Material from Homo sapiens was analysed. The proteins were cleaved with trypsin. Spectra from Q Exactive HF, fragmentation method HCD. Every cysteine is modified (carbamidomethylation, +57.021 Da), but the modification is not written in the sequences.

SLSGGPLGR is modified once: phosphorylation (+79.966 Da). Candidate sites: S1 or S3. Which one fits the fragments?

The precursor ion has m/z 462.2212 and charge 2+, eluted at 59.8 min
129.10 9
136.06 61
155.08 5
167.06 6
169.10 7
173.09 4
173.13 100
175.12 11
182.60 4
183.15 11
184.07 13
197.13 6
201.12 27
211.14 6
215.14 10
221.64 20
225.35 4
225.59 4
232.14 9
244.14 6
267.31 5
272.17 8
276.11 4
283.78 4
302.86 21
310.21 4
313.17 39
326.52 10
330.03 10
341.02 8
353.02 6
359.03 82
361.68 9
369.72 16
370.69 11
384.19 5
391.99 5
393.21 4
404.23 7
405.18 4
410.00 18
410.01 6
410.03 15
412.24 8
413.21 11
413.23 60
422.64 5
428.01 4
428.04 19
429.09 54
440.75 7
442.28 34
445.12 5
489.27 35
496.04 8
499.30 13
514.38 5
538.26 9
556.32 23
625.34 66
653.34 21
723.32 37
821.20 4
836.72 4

With the modification on S3 there is a fit to b2+ at 201.12 and y7+ at 723.32; with it on S1 there is not. The site is S3: SLS[+79.9663]GGPLGR.

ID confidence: 0.99
Fragment assignments:
155.08	internal GP
173.13	a2+
175.12	y1+
183.15	internal PL-CO
201.12	b2+
211.14	internal PL
221.64	y4++
232.14	y2+
313.17	y7-H3PO4++
369.72	y8-H3PO4++
384.19	b5-H3PO4+
413.23	precursor-H3PO4++
442.28	y4+
499.30	y5+
556.32	y6+
625.34	y7-H3PO4+
723.32	y7+